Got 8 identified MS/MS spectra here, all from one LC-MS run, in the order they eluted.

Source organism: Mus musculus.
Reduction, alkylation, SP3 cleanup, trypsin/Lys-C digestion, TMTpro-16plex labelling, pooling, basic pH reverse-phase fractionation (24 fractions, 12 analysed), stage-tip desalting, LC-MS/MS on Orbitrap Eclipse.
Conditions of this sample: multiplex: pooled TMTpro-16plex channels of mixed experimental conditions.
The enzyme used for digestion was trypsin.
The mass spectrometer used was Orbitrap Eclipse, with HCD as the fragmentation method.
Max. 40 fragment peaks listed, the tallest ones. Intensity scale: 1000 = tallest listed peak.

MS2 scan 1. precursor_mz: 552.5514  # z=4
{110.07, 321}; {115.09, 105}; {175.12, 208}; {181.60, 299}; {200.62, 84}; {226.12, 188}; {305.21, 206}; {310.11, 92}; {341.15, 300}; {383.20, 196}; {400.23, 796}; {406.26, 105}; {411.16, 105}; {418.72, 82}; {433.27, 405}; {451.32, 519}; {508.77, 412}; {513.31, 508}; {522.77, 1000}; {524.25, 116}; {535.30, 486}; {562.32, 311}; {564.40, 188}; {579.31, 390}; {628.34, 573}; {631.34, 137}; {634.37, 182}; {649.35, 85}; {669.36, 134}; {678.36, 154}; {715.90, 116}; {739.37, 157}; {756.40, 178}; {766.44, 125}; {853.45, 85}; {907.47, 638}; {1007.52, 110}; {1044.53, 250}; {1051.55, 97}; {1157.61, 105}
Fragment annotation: 451.32: y1 +K[TMTpro] | 564.40: y2 +I | 433.27: b1 +[TMTpro]-Q | 562.32: b2 +E | 649.35: b3 +S | 634.37: y8-H2O^2 | 631.34: b3-H2O | 110.07: imm H | 305.21: cleaved tag
Likeliest peptide: [TMTpro]-QESEGSDLLENHIK[TMTpro] (confidence 90%)

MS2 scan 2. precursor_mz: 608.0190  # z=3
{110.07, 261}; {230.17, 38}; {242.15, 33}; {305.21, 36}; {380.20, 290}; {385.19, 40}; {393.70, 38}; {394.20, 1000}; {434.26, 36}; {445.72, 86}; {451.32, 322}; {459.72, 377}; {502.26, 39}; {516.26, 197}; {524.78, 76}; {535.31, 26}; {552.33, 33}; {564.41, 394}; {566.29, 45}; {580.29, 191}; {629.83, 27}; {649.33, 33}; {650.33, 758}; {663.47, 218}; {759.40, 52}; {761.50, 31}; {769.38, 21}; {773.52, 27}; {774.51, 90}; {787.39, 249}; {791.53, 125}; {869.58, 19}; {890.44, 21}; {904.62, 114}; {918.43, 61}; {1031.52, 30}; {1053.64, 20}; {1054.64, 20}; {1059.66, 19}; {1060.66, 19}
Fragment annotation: 451.32: y1 +K[TMTpro] | 564.41: y2 +L | 663.47: y3 +V | 791.53: y4 +Q | 904.62: y5 +L | 434.26: b1 +[TMTpro]-E | 535.31: b2 +T | 650.33: b3 +D | 787.39: b4 +H | 394.20: b4^2 | 918.43: b5 +M | 459.72: b5^2 | 1031.52: b6 +L | 516.26: b6^2 | 580.29: b7^2 +Q | 629.83: b8^2 +V | 773.52: y4-H2O | 774.51: y4-NH3 | 769.38: b4-H2O | 385.19: b4-H2O^2 | 759.40: a4 | 890.44: a5 | 242.15: internal LQ | 110.07: imm H | 305.21: cleaved tag
Likeliest peptide: [TMTpro]-ETDHMLQVLK[TMTpro] (confidence 99%)

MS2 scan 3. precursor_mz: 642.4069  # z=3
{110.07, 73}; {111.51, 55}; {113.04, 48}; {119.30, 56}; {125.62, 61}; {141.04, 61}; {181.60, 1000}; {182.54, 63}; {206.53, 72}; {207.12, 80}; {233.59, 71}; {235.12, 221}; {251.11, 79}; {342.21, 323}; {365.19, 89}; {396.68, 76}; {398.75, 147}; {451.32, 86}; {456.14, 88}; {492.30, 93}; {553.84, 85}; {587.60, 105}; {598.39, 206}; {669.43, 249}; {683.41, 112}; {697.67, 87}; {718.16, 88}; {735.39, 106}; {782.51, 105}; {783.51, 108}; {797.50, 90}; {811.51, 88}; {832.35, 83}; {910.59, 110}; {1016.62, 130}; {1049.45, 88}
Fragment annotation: 451.32: y1 +K[TMTpro] | 598.39: y2 +F | 669.43: y3 +A | 782.51: y4 +I | 1016.62: y6 +PH | 683.41: b3 +[TMTpro]-IHQ | 342.21: b3^2 | 398.75: b4^2 +L | 492.30: internal HQLL | 110.07: imm H
Likeliest peptide: [TMTpro]-IHQLLPHIAFK[TMTpro] (confidence 99%)

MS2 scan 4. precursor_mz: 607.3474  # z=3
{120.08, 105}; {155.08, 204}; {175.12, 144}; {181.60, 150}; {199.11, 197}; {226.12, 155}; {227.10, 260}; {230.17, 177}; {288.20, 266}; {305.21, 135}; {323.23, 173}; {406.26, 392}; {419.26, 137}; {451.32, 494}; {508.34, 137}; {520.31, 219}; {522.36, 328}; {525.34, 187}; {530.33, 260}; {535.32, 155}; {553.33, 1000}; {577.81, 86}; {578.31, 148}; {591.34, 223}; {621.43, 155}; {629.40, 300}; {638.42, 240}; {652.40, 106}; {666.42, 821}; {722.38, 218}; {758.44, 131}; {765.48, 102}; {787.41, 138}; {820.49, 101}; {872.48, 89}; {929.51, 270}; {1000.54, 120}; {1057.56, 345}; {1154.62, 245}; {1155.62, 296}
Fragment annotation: 175.12: y1 +R | 288.20: y2 +L | 530.33: y4 +LE | 629.40: y5 +V | 758.44: y6 +E | 872.48: y7 +N | 929.51: y8 +G | 1000.54: y9 +A | 1057.56: y10 +G | 1154.62: y11 +P | 577.81: y11^2 | 406.26: b1 +[TMTpro]-T | 553.33: b2 +F | 666.42: b3 +L | 820.49: b5 +PG | 535.32: b2-H2O | 525.34: a2 | 638.42: a3 | 155.08: internal PG | 226.12: internal PGA | 120.08: imm F | 305.21: cleaved tag | 1155.62: y11 iso1
Likeliest peptide: [TMTpro]-TFLPGAGNEVLELR (confidence 99%)

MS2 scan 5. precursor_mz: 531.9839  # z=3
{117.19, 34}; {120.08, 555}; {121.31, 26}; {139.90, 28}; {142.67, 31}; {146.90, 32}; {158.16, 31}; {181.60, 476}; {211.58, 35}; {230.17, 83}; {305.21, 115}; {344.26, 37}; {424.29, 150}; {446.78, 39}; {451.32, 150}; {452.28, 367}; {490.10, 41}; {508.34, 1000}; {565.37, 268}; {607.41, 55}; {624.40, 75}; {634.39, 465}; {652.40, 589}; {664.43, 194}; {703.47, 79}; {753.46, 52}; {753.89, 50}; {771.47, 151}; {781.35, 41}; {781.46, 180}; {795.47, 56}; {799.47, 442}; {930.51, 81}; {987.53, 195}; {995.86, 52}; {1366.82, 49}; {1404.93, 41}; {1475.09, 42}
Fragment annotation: 451.32: y1 +K[TMTpro] | 508.34: y2 +G | 607.41: y3 +V | 664.43: y4 +G | 795.47: y5 +M | 452.28: b1 +[TMTpro]-F | 565.37: b2 +L | 652.40: b3 +S | 799.47: b4 +F | 930.51: b5 +M | 987.53: b6 +G | 634.39: b3-H2O | 781.46: b4-H2O | 424.29: a1 | 624.40: a3 | 771.47: a4 | 120.08: imm F | 305.21: cleaved tag
Likeliest peptide: [TMTpro]-FLSFMGVGK[TMTpro] (confidence 99%)

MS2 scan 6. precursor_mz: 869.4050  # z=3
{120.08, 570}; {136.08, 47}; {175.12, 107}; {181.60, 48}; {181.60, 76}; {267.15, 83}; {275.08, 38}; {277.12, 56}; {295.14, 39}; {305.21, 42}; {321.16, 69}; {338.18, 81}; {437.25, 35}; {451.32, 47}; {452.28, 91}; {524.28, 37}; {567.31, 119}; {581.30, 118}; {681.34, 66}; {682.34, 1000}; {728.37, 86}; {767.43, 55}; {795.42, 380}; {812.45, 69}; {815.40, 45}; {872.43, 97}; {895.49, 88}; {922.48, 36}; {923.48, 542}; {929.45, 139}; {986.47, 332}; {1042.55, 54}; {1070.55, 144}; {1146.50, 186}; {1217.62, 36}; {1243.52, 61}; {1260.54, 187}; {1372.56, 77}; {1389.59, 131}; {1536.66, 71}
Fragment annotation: 175.12: y1 +R | 338.18: y2 +Y | 437.25: y3 +V | 524.28: y4 +S | 581.30: y5 +G | 728.37: y6 +F | 815.40: y7 +S | 872.43: y8 +G | 929.45: y9 +G | 986.47: y10 +G | 1146.50: y11 +C[Carbamidomethyl] | 1260.54: y12 +N | 1389.59: y13 +E | 1536.66: y14 +F | 452.28: b1 +[TMTpro]-F | 567.31: b2 +D | 682.34: b3 +D | 795.42: b4 +L | 923.48: b5 +Q | 1070.55: b6 +F | 1217.62: b7 +F | 321.16: y2-NH3 | 1243.52: y12-NH3 | 1372.56: y13-NH3 | 767.43: a4 | 895.49: a5 | 1042.55: a6 | 267.15: internal FF-CO | 275.08: internal NC[Carbamidomethyl] | 277.12: internal FE | 295.14: internal FF | 120.08: imm F | 136.08: imm Y | 305.21: cleaved tag
Likeliest peptide: [TMTpro]-FDDLQFFENC[Carbamidomethyl]GGGSFGSVYR (confidence 99%)

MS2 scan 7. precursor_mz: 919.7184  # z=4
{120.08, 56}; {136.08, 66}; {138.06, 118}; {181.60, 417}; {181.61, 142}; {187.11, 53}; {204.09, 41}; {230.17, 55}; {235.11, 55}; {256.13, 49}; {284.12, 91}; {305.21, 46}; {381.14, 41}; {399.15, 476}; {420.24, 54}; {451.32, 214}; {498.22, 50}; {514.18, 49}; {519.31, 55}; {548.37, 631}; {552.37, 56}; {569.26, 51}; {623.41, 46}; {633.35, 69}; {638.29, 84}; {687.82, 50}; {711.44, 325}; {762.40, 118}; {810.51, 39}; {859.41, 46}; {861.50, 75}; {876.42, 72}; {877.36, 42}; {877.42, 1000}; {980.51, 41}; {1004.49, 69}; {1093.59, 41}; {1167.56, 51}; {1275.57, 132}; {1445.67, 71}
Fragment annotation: 451.32: y1 +K[TMTpro] | 548.37: y2 +P | 711.44: y3 +Y | 810.51: y4 +V | 420.24: b1 +[TMTpro]-D | 519.31: b2 +V | 633.35: b3 +N | 762.40: b4 +E | 877.42: b5 +D | 1275.57: b9 | 1445.67: b11 +VA | 859.41: b5-H2O | 187.11: internal SV | 235.11: internal SF | 284.12: internal PGE | 399.15: internal EDPG | 498.22: internal PGEDV | 569.26: internal PGEDVA | 120.08: imm F | 136.08: imm Y | 305.21: cleaved tag
Likeliest peptide: [TMTpro]-DVNEDPGEDVALLSVSFEDTEATQVYPK[TMTpro] (confidence 90%)

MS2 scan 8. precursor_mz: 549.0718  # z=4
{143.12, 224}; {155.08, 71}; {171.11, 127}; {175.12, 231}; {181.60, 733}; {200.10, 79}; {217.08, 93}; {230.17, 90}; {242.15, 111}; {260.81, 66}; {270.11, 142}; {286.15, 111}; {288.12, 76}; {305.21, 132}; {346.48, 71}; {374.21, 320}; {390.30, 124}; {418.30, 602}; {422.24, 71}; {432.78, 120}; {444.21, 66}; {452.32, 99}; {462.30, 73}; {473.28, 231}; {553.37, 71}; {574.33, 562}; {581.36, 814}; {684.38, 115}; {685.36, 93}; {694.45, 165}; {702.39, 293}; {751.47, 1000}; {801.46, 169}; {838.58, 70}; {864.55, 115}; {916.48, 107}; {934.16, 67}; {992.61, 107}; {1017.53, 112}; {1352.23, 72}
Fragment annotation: 175.12: y1 +R | 374.21: y3 +AQ | 473.28: y4 +V | 574.33: y5 +T | 702.39: y6 +Q | 801.46: y7 +V | 916.48: y8 +D | 1017.53: y9 +T | 418.30: b1 +[TMTpro]-L | 581.36: b2 +Y | 694.45: b3 +I | 751.47: b4 +G | 864.55: b5 +L | 992.61: b7 +AG | 286.15: y2-NH3 | 684.38: y6-H2O | 685.36: y6-NH3 | 390.30: a1 | 553.37: a2 | 143.12: internal IG-CO | 171.11: internal IG | 200.10: internal AQ | 217.08: internal TD | 242.15: internal GLA | 270.11: internal ATD-H2O | 288.12: internal ATD | 444.21: internal TDVQ | 305.21: cleaved tag
Likeliest peptide: [TMTpro]-LYIGLAGLATDVQTVAQR (confidence 99%)